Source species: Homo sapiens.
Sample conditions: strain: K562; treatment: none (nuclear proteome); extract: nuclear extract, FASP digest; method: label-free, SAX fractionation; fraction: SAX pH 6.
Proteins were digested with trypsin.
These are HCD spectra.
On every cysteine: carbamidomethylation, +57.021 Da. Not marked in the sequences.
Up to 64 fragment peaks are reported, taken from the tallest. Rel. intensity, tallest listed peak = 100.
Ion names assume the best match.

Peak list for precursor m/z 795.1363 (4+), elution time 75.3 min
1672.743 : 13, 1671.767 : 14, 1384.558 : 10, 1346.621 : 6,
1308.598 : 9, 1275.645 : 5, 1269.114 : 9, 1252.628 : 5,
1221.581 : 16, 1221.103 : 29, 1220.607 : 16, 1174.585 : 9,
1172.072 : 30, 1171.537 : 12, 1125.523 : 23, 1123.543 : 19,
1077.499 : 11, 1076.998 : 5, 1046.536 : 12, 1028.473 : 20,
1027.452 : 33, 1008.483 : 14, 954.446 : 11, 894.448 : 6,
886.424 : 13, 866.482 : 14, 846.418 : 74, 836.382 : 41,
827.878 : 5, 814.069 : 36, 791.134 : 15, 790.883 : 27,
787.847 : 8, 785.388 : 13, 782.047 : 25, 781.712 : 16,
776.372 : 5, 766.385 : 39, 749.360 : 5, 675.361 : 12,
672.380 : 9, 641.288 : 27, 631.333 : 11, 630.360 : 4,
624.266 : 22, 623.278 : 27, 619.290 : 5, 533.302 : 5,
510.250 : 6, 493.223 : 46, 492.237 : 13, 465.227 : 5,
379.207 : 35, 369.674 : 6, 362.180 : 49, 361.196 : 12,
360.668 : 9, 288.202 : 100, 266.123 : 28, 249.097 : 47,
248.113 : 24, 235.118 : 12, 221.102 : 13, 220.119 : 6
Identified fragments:
- y(2)+ +IR, 288.202
- y(6)+, 766.385
- y(7)+ +Q, 894.448
- y(8)+ +N, 1008.483
- y(9)+ +Y, 1171.537
- y(10)+ +H, 1308.598
- y(12)++ +HE, 787.847
- y(13)+ +P, 1671.767
- y(13)++, 836.382
- y(15)++ +HV, 954.446
- y(18)++ +PLQ, 1123.543
- y(18)+++, 749.360
- y(19)++ +P, 1172.072
- y(19)+++, 781.712
- y(20)++ +P, 1220.607
- y(20)+++, 814.069
- y(21)++ +P, 1269.114
- y(21)+++, 846.418
- b(2)+ +QH, 266.123
- b(3)+ +I, 379.207
- b(4)+ +M, 510.250
- b(5)+ +M, 641.288
- b(6)++ +P, 369.674
- y(13)-NH3++, 827.878
- b(2)-H2O+, 248.113
- b(2)-NH3+, 249.097
- b(3)-H2O+, 361.196
- b(3)-NH3+, 362.180
- b(4)-H2O+, 492.237
- b(4)-NH3+, 493.223
- b(5)-H2O+, 623.278
- b(5)-NH3+, 624.266
- b(6)-H2O++, 360.668
- b(11)-H2O+, 1252.628
- b(18)-NH3++, 1076.998
- precursor-NH3++++, 790.883
- int(PH), 235.118
- int(PPPPLQ), 630.360
- int(PPLQHV), 672.380
- y(19)+++ M+1, 782.047
- precursor-NH3++++ M+1, 791.134
- b(18)-NH3++ M+1, 1077.499
- y(20)++ M+1, 1221.103
Assignment: QHIMMPPPPLQHVPHEHYNQPHEDIR, 99%
Mods: none | Chemical formula: C141H209N43O38S2 | Error: -0.8 ppm | Share of listed intensity explained: 79% | Backbone bonds with an ion: 16 of 25 | Source protein: E3 ubiquitin-protein ligase Hakai (CBLL1, Q75N03) | Protein positions: 236-261 | Measured neutral mass: 3176.516 Da